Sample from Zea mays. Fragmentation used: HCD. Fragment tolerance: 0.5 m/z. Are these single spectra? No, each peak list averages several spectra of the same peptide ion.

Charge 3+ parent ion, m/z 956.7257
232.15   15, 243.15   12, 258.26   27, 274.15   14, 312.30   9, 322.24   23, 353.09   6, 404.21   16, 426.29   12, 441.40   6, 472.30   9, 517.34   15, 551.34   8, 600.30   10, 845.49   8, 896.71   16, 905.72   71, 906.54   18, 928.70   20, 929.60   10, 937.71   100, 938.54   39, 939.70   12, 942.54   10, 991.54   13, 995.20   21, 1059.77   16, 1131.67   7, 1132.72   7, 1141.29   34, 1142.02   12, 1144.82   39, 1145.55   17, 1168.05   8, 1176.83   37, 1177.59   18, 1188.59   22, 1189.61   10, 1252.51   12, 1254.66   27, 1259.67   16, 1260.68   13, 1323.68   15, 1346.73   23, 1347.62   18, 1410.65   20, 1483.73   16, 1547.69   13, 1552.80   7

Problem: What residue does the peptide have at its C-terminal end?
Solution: Arginine, R.

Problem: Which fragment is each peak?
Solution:
937.71 y17 2+
1176.83 y21 2+
1141.29 y20 2+
322.24 y2
995.20 y18 2+
928.70 y17-H2O 2+
1410.65 y12
404.21 b4
1059.77 y19 2+
517.34 b5
1323.68 y11
991.54 y7
1547.69 y13
1252.51 y10
600.30 y4
845.49 y15 2+

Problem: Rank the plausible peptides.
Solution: GDAC(+57.02)LAYEDPSAAHSAGGFYNNYDM(+15.99)R
Confidence: very strong
Not ruled out: none

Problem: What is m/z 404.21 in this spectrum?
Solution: The ion b4 accounts for m/z 404.21: the first 4 residues (GDAC), charge 1+.

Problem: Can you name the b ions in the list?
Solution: b4 and b5.